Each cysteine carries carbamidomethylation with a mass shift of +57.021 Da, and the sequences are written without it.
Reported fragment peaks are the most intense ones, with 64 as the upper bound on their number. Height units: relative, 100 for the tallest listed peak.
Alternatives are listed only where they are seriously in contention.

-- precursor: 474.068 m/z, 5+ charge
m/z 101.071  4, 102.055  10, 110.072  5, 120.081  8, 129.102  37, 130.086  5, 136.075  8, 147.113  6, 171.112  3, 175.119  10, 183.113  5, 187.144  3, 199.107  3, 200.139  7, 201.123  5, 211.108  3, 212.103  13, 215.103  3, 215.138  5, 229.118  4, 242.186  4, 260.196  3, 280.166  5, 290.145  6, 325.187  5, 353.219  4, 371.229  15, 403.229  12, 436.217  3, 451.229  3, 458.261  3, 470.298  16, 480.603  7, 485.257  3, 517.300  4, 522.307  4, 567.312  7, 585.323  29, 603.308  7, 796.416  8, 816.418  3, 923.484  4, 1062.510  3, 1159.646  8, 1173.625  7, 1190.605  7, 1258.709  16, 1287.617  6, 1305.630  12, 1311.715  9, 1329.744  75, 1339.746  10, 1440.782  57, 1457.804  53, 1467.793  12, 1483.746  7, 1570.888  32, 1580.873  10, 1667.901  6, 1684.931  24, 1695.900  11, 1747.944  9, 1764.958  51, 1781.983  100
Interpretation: KLEVDPNIQAVRTQEKEQIK
P(correct): 0.99
Molecular formula: C102H176N30O34 | Backbone bonds with an ion: 13 of 19 | Organism: Mus musculus | Measured neutral mass: 2365.304 Da
Marked peaks: 101.071 is imm(Q) | 102.055 is imm(E) | 129.102 is y1-H2O | 130.086 is y1-NH3 | 147.113 is y1 | 171.112 is internal-AV | 201.123 is internal-EV-CO | 211.108 is internal-EV-H2O | 212.103 is internal-PN | 215.103 is internal-VD | 229.118 is internal-EV | 242.186 is b2 | 260.196 is y2 | 325.187 is internal-PNI | 353.219 is b3-H2O | 371.229 is b3 | 470.298 is b4 | 517.300 is y4 | 567.312 is b5-H2O | 585.323 is b5 | 796.416 is b7 | 1159.646 is y9 | 1258.709 is y10 | 1329.744 is y11 | 1440.782 is y12-NH3 | 1457.804 is y12 | 1570.888 is y13 | 1667.901 is y14-NH3 | 1684.931 is y14 | 1764.958 is y15-NH3 | 1781.983 is y15

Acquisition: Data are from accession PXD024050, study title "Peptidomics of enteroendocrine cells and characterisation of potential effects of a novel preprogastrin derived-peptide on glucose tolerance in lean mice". This one is from Mus musculus. No digest: the peptides were measured without adding a protease. MS instrument: Q Exactive.